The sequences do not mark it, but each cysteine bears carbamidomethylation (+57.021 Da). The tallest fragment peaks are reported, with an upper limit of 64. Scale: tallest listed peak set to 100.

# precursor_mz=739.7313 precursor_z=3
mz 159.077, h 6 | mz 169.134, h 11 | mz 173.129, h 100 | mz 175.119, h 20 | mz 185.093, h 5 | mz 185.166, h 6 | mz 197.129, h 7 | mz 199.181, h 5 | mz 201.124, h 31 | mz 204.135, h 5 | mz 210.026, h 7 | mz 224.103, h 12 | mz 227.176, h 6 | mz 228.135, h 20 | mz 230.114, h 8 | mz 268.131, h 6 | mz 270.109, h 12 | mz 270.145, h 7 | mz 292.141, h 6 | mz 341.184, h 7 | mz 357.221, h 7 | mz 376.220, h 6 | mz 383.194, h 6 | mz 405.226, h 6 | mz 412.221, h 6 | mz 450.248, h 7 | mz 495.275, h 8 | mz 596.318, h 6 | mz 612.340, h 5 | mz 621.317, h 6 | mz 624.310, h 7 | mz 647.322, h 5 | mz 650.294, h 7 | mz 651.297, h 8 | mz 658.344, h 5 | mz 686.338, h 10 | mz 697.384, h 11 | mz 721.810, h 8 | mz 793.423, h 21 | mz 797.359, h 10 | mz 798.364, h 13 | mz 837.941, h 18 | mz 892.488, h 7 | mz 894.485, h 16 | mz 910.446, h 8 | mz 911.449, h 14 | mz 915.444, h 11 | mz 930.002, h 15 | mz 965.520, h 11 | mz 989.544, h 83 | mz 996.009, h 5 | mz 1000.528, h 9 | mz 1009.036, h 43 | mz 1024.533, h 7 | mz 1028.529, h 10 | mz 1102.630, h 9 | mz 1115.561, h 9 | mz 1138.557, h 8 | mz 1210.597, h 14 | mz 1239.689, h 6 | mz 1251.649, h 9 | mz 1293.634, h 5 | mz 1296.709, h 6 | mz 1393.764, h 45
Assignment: TVSAAIGSHPGHIPVTLEFQR
Assignment confidence: 0.99
Mass error: +0.8 ppm
Share of listed intensity explained: 65%
Bonds covered: 14 of 20
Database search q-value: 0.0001
Protein match: PDZ domain-containing protein (CHLRE_03g144064v5, A0A2K3DV29)
Residues: 135-155
Protein's organism: Chlamydomonas reinhardtii
Residues whose order the peaks leave open: T1-V2, G7-H9, T16-E18, F19-Q20
Matched peaks: 159.077 -> internal-SA, 169.134 -> internal-PV-CO, 173.129 -> a2, 175.119 -> y1, 197.129 -> internal-PV, 201.124 -> b2, 230.114 -> internal-SAA, 270.145 -> b3-H2O, 292.141 -> internal-HPG, 341.184 -> b4-H2O, 405.226 -> internal-PGHI, 412.221 -> b5-H2O, 450.248 -> y3, 495.275 -> y8++, 697.384 -> y12++, 793.423 -> y6, 837.941 -> y15++, 892.488 -> y7, 894.485 -> y16++, 930.002 -> y17++, 965.520 -> y18++, 989.544 -> y8, 1000.528 -> y19-NH3++, 1009.036 -> y19++, 1102.630 -> y9, 1115.561 -> b12, 1239.689 -> y10, 1296.709 -> y11, 1393.764 -> y12

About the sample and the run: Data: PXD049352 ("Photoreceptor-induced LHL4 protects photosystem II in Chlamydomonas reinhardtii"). The sample is from Chlamydomonas reinhardtii. Peptides were produced with trypsin as the protease. Spectrometer: Orbitrap Exploris 480.